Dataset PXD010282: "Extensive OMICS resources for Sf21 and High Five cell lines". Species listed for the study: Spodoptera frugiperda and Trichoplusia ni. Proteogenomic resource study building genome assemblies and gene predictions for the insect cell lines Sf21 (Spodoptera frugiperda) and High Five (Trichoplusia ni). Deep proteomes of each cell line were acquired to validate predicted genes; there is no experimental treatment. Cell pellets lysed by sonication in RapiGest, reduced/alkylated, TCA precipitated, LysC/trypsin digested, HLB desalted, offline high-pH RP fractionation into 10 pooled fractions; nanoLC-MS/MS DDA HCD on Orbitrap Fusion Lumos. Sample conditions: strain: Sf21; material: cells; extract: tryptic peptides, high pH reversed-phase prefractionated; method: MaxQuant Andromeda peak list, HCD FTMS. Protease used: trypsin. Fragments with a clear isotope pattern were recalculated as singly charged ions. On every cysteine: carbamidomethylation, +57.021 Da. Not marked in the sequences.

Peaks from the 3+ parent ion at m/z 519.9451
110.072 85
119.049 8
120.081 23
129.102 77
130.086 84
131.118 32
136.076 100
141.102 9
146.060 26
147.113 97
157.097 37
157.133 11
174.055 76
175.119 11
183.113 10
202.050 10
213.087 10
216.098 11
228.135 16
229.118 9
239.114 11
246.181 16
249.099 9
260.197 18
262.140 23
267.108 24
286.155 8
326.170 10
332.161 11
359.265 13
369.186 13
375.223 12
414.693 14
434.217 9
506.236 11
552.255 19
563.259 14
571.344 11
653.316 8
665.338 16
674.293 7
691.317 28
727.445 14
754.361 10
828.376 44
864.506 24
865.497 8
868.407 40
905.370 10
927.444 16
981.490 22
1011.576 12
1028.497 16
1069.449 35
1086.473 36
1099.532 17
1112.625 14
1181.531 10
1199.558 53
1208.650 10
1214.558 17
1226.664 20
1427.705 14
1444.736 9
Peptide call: LW[Dioxidation]NTFHRPDLVK, strong, 90%
Modifications: dioxidation on W2; Molecular formula: C72H108N20O19; Theoretical neutral mass: 1556.8100 Da; Precursor mass error: +2.2 ppm; Explained intensity: 41%
Marked peaks:
110.072 85 immonium H
119.049 8 unknown
120.081 23 immonium F
129.102 77 y1-H2O
130.086 84 y1-NH3
131.118 32 unknown
136.076 100 unknown
141.102 9 unknown
146.060 26 unknown
147.113 97 y1
157.097 37 unknown
157.133 11 unknown
174.055 76 unknown
175.119 11 unknown
183.113 10 unknown
202.050 10 unknown
213.087 10 unknown
216.098 11 unknown
228.135 16 unknown
229.118 9 unknown
239.114 11 unknown
246.181 16 y2
249.099 9 unknown
260.197 18 unknown
262.140 23 unknown
267.108 24 unknown
286.155 8 unknown
326.170 10 internal PDL
332.161 11 b2
359.265 13 y3
369.186 13 internal RPD
375.223 12 unknown
414.693 14 unknown
434.217 9 unknown
506.236 11 unknown
552.255 19 unknown
563.259 14 unknown
571.344 11 y5
653.316 8 unknown
665.338 16 unknown
674.293 7 unknown
691.317 28 unknown
727.445 14 y6
754.361 10 unknown
828.376 44 unknown
864.506 24 y7
865.497 8 unknown
868.407 40 unknown
905.370 10 unknown
927.444 16 unknown
981.490 22 unknown
1011.576 12 y8
1028.497 16 unknown
1069.449 35 unknown
1086.473 36 unknown
1099.532 17 unknown
1112.625 14 y9
1181.531 10 unknown
1199.558 53 b9
1208.650 10 y10-H2O
1214.558 17 unknown
1226.664 20 y10
1427.705 14 y11-NH3
1444.736 9 y11